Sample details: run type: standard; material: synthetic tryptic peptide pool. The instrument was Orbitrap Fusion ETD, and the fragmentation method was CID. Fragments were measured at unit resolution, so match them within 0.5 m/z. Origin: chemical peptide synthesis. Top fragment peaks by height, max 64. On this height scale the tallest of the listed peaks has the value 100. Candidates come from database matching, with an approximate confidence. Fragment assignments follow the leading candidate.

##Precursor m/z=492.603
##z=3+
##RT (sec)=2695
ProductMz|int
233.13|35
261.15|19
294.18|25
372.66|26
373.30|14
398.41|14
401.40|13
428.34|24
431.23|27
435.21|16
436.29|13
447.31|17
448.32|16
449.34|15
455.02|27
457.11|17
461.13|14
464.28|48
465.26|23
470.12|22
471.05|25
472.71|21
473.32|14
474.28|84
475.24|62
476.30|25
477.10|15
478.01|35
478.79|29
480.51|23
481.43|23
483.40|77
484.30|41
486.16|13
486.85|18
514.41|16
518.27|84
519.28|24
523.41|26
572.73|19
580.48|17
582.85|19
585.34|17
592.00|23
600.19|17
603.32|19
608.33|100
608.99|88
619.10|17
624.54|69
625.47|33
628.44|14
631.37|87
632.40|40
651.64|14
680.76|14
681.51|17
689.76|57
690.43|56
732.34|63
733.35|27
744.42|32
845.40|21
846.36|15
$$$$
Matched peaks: [(608.33, "y11(2+)"), (631.37, "y5"), (518.27, "y4"), (732.34, "b7"), (689.76, "y12(2+)"), (632.40, "y5 isotope"), (233.13, "a2"), (744.42, "y6"), (431.23, "y3 or b4"), (733.35, "b7 isotope"), (523.41, "y9(2+) or b10(2+)"), (372.66, "y6(2+)"), (294.18, "y2"), (519.28, "y4 isotope"), (592.00, "b11(2+)"), (845.40, "b8"), (472.71, "y8(2+)"), (261.15, "b2"), (572.73, "y10(2+)"), (603.32, "b6"), (486.85, "prec-18(3+)"), (585.34, "b6-18"), (846.36, "b8 isotope")]
Candidate sequences:
#1 PYAVTAELLSHFK (secure)
Modified residues: none
Theoretical neutral mass: 1474.7820 Da
Intensity explained: 42%
Backbone bonds with an ion: 9 of 12
Neutral mass: 1474.787 Da